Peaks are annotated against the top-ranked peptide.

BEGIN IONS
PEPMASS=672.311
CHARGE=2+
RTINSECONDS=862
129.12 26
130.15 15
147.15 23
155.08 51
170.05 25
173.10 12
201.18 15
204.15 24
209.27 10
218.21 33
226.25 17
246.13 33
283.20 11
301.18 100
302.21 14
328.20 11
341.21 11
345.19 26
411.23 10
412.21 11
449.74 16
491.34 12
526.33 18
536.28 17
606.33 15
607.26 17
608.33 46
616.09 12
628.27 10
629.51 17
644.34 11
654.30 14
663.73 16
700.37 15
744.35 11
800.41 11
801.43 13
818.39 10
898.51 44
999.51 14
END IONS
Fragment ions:
y(1)-H2O	129.12
y(1)	147.15
a(2)	218.21
b(2)	246.13
b(3)-NH3	328.20
b(3)	345.19
y(8)++	449.74
b(5)-NH3	526.33
y(4)	536.28
y(5)	607.26
y(6)	744.35
y(7)	801.43
y(8)	898.51
y(9)	999.51
What it could be:
1. NMVTPGHAC(+57.02)TQK (prob. 0.99)
Modifications: carbamidomethylation on C9; Formula: C54H90N18O18S2; Calculated monoisotopic mass: 1342.6122 Da; Cleavages seen: 8 of 11; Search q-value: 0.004; Source protein: Fructose-bisphosphate aldolase A (ALDOA, P04075); Protein positions: 232-243; Organism: Homo sapiens; Residues the ladder does not order: N1-M2, C9-Q11

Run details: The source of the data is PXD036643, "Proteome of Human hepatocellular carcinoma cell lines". Species of origin: Homo sapiens. Conditions of this sample: run type: fraction series; strain: HCCLM3; material: cultured cells; health: hepatocellular carcinoma; medium: DMEM with 10% fetal bovine serum; extract: whole-cell lysate tryptic peptides, high-pH reversed-phase fractionated; fraction: 3. The peptides come from proteins digested with trypsin. Tandem mass spectra were obtained on Q Exactive HF by means of HCD fragmentation. Expect fragment mass errors of up to 0.5 m/z.